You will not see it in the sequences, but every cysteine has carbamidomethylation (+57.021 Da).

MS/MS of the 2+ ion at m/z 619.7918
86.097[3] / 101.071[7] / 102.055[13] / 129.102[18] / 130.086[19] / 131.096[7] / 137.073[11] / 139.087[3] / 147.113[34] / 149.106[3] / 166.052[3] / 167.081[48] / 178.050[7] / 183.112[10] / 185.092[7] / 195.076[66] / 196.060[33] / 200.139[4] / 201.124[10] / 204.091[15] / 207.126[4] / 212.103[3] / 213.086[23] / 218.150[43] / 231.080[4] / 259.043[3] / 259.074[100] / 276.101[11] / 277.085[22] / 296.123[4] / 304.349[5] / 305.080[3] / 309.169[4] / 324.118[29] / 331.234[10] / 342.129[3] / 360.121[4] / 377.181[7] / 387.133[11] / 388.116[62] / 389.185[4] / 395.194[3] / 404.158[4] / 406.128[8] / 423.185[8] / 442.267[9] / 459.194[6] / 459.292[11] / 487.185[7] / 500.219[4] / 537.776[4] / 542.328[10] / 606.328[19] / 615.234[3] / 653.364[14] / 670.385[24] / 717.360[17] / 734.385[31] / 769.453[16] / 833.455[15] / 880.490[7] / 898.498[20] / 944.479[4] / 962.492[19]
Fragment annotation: 147.11 is y1 +K, 218.15 is y2 +A, 331.23 is y3 +L, 459.29 is y4 +Q, 606.33 is y5 +M(ox), 734.39 is y6 +Q, 833.46 is y7 +V, 962.49 is y8 +E, 277.09 is b2 +EM(ox), 406.13 is b3 +E, 129.10 is y1-H2O, 130.09 is y1-NH3, 200.14 is y2-H2O, 201.12 is y2-NH3, 442.27 is y4-NH3, 542.33 is y5-CH4SO, 670.39 is y6-CH4SO, 717.36 is y6-NH3, 769.45 is y7-CH4SO, 898.50 is y8-CH4SO, 944.48 is y8-H2O, 213.09 is b2-CH4SO, 259.07 is b2-H2O, 342.13 is b3-CH4SO, 388.12 is b3-H2O, 487.19 is b4-H2O, 102.06 is a1, 276.10 is internal QM(ox), 389.19 is internal M(ox)QL, 404.16 is internal QM(ox)Q, 86.10 is Imm-L/I, 101.07 is Imm-Q
Assignment: EM(ox)EVQM(ox)QLAK (confidence 0.99)
Modified residues: oxidation on M2 and oxidation on M6 | Elemental formula: C50H87N13O19S2 | Precursor mass error: +0.6 ppm | Intensity explained: 64% | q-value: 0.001 | Neutral mass: 1237.569 Da | Order not shown by the fragments: E1-M2

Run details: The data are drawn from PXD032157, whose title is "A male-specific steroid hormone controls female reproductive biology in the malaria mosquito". Sample from Anopheles gambiae str. PEST. Atria dissected in ammonium bicarbonate, split into supernatant and pellet; RapiGest, DTT/iodoacetamide, trypsin digestion, MCX SPE; 180-min nanoLC-MS/MS DDA on C12 column, Q Exactive HF; two analytical replicates; NSAF quantification. Conditions of this sample: material: female atrium (lower reproductive tract); treatment: mated to unlabelled male; time: 24 hours post-mating; extract: pellet (insoluble fraction). For digestion, trypsin was used. Peptides were fragmented with HCD and the spectra were recorded on Q Exactive HF.